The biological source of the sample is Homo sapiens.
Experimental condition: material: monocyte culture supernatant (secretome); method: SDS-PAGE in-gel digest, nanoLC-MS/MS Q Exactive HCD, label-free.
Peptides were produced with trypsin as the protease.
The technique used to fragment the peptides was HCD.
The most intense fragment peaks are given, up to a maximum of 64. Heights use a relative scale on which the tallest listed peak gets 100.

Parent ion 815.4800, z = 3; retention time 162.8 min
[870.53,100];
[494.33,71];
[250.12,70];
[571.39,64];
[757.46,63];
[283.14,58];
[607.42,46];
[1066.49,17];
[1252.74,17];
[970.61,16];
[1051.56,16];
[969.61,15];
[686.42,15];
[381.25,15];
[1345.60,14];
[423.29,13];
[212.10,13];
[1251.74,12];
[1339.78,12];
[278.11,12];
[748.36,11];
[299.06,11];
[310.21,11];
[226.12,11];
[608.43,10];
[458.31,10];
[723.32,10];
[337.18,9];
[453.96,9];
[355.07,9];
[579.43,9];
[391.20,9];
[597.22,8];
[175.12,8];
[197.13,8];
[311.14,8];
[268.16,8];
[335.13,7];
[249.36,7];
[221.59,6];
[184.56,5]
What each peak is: 870.53 y8+; 494.33 b5+; 571.39 y5+; 757.46 y7+; 283.14 PNA internal; 607.42 b6+; 1252.74 y12+ M+1; 970.61 y9+ M+1; 969.61 y9+; 686.42 y6+; 381.25 b4+; 423.29 PVII internal; 212.10 PN internal; 1251.74 y12+; 310.21 PVI internal; 226.12 PQ internal; 458.31 y4+; 579.43 a6+; 175.12 y1+; 197.13 PV internal; 268.16 b3+
Matches:
- APVIIIPQSSVSPNAVIADLGLIR with an M+1 precursor | 65%
- APVIIIPQSSVSPN[+0.9840]AVIADLGLIR | 15%
- APVIIIPQ[+0.9840]SSVSPNAVIADLGLIR | 5%
Protein: Intermembrane lipid transfer protein VPS13C (VPS13C, Q709C8); Protein positions: 1762-1785; Species: Homo sapiens; Precursor neutral mass: 2443.418 Da (M+1 peak)